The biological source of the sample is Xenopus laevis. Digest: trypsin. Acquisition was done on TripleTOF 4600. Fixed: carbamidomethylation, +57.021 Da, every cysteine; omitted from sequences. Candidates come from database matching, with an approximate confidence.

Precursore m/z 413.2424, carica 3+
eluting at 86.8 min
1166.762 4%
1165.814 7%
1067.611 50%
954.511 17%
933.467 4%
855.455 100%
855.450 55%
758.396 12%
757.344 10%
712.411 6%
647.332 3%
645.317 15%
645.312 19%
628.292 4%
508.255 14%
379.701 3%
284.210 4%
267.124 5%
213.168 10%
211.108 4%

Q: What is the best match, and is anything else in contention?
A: AVLVPLHEFGR, probability 0.99

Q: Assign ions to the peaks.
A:
y4: 508.255
y5: 645.312
y6: 758.396
y6^2: 379.701
y7: 855.450
y8: 954.511
y9: 1067.611
y5-17: 628.292

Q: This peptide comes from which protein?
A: FAST kinase domain-containing protein 2, mitochondrial (fastkd2.L, A0A1L8EX00), residues 652 to 662.

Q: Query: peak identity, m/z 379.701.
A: Identity of m/z 379.701: y6^2 - the last 6 residues (LHEFGR), charge 2+.

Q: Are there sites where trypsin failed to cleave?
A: No missed cleavages.